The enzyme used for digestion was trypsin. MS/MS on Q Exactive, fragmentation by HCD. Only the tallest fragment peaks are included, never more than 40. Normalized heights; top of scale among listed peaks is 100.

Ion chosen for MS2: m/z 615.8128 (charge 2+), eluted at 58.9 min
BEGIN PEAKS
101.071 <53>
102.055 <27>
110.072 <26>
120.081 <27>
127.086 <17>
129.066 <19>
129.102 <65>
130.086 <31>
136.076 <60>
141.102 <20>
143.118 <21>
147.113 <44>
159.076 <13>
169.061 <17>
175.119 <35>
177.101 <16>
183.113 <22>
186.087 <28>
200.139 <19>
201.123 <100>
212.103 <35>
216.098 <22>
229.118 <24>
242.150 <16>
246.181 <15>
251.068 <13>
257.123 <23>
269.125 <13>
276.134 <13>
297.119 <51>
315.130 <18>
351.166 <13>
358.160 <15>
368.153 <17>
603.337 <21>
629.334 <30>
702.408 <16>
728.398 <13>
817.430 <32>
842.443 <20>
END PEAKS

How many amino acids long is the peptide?
Residues: 11.

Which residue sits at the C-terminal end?
K, that is, lysine.

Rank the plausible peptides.
- EGQVDVDELVK, firm, 99%

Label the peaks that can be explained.
101.07 immonium Q | 102.06 a1 | 129.10 y1-H2O | 130.09 y1-NH3 | 147.11 y1 | 159.08 a2 | 169.06 b2-H2O | 246.18 y2 | 297.12 b3-H2O | 315.13 b3 | 358.16 int DEL | 603.34 y5 | 702.41 y6 | 817.43 y7

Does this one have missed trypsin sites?
None.

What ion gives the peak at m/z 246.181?
The peak at m/z 246.181 is assigned to y2, which represents the last 2 residues (VK), charge 1+.